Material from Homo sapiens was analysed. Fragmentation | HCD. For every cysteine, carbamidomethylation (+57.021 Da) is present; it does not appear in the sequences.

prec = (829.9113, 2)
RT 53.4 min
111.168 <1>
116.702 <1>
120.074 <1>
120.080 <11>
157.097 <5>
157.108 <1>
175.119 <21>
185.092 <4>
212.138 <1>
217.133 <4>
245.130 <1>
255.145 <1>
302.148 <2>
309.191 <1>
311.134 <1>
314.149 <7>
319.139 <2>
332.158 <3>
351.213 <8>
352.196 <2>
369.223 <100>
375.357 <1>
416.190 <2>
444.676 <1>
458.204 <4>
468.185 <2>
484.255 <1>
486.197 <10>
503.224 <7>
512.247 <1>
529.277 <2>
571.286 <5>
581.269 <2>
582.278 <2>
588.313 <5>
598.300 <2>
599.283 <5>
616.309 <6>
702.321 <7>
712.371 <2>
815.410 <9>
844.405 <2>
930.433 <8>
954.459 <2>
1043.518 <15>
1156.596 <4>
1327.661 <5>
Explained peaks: 175.119 = y1 +R, 369.223 = y3 +PP, 484.255 = y4 +D, 702.321 = y6 +SM, 815.410 = y7 +L, 930.433 = y8 +D, 1043.518 = y9 +I, 1156.596 = y10 +I, 1327.661 = y12 +GN, 185.092 = b2 +SP, 332.158 = b3 +F, 503.224 = b5 +GN, 616.309 = b6 +I, 157.108 = y1-18, 255.145 = y2-17, 351.213 = y3-18, 352.196 = y3-17, 314.149 = b3-18, 486.197 = b5-17, 598.300 = b6-18, 599.283 = b6-17, 712.371 = b7-17, 157.097 = a2, 588.313 = a6, 217.133 = internal-PF-28, 245.130 = internal-PF, 302.148 = internal-PFG, 319.139 = internal-FGN, 416.190 = internal-PFGN, 529.277 = internal-PFGNI, 120.080 = immonium F
Top hit: SPFGNIIDLSMDPPR - 99%
Modifications: none
Calculated mass: 1657.8134 Da
Share of listed intensity explained: 90%
Source protein: Negative elongation factor E (NELFE, P18615)
Protein's organism: Homo sapiens
Residues the ladder does not order: S1-P2, G4-N5, S10-M11